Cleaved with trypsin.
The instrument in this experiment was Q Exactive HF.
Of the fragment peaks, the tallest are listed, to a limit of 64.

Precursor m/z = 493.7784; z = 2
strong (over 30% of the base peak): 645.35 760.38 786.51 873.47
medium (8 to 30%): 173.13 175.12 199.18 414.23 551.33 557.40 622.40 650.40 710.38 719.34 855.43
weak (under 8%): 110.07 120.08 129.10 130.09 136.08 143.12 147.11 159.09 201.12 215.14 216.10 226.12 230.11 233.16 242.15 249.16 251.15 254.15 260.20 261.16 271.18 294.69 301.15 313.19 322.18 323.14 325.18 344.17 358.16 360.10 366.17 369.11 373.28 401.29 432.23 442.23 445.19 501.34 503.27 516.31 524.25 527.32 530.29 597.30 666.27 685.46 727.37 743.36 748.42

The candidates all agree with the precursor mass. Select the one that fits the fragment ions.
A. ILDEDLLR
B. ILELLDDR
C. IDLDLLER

It's A: ILDEDLLR. How many b and y ions does each candidate match? 6 for A, 3 for B and 3 for C.

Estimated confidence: very high, 99%
Explained peaks: {"y1": 175.12, "a2": 199.18, "y2-NH3": 271.18, "internal DED": 360.10, "y3": 401.29, "y4": 516.31, "y5": 645.35, "y6": 760.38, "y7": 873.47}